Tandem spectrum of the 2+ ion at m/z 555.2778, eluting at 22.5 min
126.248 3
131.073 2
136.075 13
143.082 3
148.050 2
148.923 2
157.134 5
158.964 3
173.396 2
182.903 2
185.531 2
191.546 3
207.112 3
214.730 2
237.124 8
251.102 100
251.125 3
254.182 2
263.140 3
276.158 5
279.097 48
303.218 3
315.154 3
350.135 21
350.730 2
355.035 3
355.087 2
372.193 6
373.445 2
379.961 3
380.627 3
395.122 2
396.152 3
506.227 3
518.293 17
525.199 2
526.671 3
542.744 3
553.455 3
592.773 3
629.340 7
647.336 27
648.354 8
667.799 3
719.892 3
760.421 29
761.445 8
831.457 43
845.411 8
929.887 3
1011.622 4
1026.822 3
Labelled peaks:
518.293 → y3
647.336 → y4
760.421 → y5
831.457 → y6
279.097 → b2
350.135 → b3
372.193 → y2-H2O
251.102 → a2
136.075 → Imm-Y
Rank 1: DYALEKEK(+114.04)
Confidence: tentative, 55%
Runners-up: DYALEK(+114.04)EK [tentative, 45%]
The doubt is over which residue is modified.
Source protein: DNA replication licensing factor MCM7 (MCM7, P33993)
Residues: 5-12
Observed mass: 1108.541 Da

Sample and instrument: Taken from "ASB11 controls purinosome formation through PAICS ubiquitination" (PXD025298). Sample origin: Homo sapiens. SILAC-labelled (Arg10/Lys6 vs light) human kidney cells treated with 1 mM MG132 for 16 h; urea lysis, Lys-C/trypsin digestion, anti-K-ε-GG ubiquitin remnant enrichment, nanoLC-MS/MS on Orbitrap Elite. Experimental condition: material: kidney cells; treatment: proteasome inhibitor MG132; dose: 1 mM; time: 16 hours; medium: SILAC DMEM with 10% dialyzed fetal bovine serum; extract: K-ε-GG ubiquitin remnant peptide enrichment; method: SILAC (heavy Arg10/Lys6 vs light), Orbitrap Elite; silac mix: ASB11 overexpression (heavy) vs empty vector (light). Cleaved with trypsin. Acquired with HCD fragmentation.